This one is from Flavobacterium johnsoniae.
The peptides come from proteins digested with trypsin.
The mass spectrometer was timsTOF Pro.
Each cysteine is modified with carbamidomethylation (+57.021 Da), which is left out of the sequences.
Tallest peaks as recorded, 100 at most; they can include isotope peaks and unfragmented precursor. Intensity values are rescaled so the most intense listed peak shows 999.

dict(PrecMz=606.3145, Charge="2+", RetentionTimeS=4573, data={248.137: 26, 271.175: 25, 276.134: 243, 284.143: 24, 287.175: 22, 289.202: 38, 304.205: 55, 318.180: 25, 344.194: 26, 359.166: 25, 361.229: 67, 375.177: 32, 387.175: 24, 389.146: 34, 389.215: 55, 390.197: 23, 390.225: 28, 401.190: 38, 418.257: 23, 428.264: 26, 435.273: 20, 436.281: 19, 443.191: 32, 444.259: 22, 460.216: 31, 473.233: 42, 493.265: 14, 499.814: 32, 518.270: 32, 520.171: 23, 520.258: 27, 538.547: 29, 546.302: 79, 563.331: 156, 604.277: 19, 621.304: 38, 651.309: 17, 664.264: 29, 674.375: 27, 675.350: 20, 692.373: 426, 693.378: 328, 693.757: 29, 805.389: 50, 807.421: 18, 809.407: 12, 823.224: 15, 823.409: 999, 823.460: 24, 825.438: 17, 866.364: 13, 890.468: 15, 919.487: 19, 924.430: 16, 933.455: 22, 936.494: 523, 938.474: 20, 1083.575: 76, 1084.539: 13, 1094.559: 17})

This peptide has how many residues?
10 residues in total.

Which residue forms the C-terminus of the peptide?
Arginine, written R.

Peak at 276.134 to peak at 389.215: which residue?
gap=113.081; residue=leucine or isoleucine (L/I); residue mass=113.084

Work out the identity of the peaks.
435.27 y3 +FLR | 563.33 y4 +Q | 692.37 y5 +E | 823.41 y6 +M | 936.49 y7 +I | 1083.58 y8 +F | 276.13 b3 +GAF | 389.22 b4 +I | 520.26 b5 +M | 924.43 b8 +EQF | 271.18 y2-NH3 | 546.30 y4-NH3 | 675.35 y5-NH3 | 248.14 a3 | 389.15 internal MEQ | 693.38 y5 iso1

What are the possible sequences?
  GAFIMEQFLR - 99%

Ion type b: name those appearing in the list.
b3, b4, b5 and b8.

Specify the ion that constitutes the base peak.
The annotation at m/z 823.409 is y6, which stands for the last 6 residues (MEQFLR), charge 1+.

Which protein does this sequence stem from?
HD domain-containing protein (SAMN05444388_12514, A0A1M5W8M0), residues 83 to 92.